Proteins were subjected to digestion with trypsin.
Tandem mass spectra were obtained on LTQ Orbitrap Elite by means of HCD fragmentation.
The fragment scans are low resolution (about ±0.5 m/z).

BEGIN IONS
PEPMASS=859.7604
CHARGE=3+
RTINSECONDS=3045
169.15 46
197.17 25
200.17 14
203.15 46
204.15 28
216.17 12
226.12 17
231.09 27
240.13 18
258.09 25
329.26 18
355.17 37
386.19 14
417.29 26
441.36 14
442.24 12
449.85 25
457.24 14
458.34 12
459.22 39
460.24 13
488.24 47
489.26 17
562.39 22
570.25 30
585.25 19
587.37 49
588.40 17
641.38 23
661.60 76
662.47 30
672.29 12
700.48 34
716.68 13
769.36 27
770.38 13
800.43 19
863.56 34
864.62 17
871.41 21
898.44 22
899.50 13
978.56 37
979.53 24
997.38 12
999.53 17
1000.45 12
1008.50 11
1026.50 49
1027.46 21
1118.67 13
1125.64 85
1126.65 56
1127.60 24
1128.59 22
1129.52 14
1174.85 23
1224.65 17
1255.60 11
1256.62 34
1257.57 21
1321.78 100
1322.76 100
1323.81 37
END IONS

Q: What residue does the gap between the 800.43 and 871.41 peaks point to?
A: Gap 70.98: alanine (A), residue mass 71.04.

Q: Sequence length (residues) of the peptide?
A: Residues: 23.

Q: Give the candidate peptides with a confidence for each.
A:
* MVPQESQAQEQPVFDYLVANVGK: secure, 99%

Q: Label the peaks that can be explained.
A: a2 at 203.15; y2 at 204.15; b2 at 231.09; y4 at 417.29; y5 at 488.24; y5 13C at 489.26; b5 at 585.25; y6 at 587.37; y6 13C at 588.40; y12 2+ at 661.60; b6 at 672.29; y7 at 700.48; b7 at 800.43; y8 at 863.56; y8 13C at 864.62; b8 at 871.41; y9 at 978.56; y9 13C at 979.53; y18 2+ at 997.38; b9 at 999.53; b9 13C at 1000.45; y10 at 1125.64; y10 13C at 1126.65; y11 at 1224.65; b11 at 1256.62; b11 13C at 1257.57; y12 at 1321.78; y12 13C at 1322.76

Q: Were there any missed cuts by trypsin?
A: No, none.

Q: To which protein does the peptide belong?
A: Pyruvate:ferredoxin oxidoreductase (Ccel_0016, B8I3S7, Ruminiclostridium cellulolyticum), residues 771 to 793.